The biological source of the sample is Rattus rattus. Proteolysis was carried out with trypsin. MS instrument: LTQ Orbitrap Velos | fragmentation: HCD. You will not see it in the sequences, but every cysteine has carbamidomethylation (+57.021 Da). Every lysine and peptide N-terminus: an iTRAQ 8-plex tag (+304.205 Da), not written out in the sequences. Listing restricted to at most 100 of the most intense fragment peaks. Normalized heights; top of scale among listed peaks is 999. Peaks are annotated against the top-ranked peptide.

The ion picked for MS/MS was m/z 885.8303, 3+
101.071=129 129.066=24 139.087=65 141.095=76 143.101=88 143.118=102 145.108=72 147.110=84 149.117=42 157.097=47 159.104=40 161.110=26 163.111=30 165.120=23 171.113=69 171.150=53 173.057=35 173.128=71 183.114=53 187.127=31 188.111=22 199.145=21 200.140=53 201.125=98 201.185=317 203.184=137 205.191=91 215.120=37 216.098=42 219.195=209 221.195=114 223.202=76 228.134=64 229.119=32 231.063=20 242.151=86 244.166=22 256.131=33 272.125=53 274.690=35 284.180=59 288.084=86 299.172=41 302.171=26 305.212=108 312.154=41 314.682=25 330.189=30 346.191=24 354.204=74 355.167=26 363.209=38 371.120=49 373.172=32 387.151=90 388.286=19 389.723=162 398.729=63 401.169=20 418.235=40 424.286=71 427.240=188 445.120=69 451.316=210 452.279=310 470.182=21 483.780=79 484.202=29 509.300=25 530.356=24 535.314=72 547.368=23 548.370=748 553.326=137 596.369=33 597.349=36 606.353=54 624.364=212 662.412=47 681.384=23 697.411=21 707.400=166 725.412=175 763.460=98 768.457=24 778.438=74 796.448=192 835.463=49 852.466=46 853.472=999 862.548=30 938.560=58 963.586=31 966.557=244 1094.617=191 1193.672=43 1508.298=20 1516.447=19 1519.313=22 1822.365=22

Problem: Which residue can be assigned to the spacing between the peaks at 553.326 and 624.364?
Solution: Observed 71.038, residue mass 71.037, matched to alanine (A).

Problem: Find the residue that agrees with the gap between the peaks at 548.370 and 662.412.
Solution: The interval measures 114.042 and matches asparagine (N), residue mass 114.043.

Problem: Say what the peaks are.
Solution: 853.472 b6; 548.370 y2; 452.279 b1; 966.557 b7; 624.364 b3; 451.316 y1; 796.448 b5; 1094.617 b8; 725.412 b4; 707.400 b4-H2O; 553.326 b2; 101.071 Imm-Q; 305.212 tag ion; 143.118 int. GI-CO; 763.460 y4; 201.125 int. TV; 387.151 int. VGDD; 288.084 int. GDD; 242.151 int. IQ; 778.438 b5-H2O; 535.314 b2-H2O; 173.128 int. TV-CO; 424.286 a1; 171.113 int. GI; 228.134 int. QV; 938.560 a7; 606.353 b3-H2O; 272.125 int. VGD; 171.150 int. VV-CO; 200.140 int. QV-CO; 183.114 int. TV-H2O; 835.463 b6-H2O; 662.412 y3; 157.097 int. VG; 1193.672 b9; 216.098 int. TN; 299.172 int. GIQ; 274.690 y2++; 173.057 int. GD; 229.119 int. DL; 963.586 y6; 302.171 int. TVT; 530.356 y2-H2O; 129.066 int. AG; 768.457 a5; 199.145 int. VV; 697.411 a4; 231.063 int. DD; 401.169 int. GDDL

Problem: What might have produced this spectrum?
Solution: FTATAGIQVVGDDLTVTNPK, probability 99%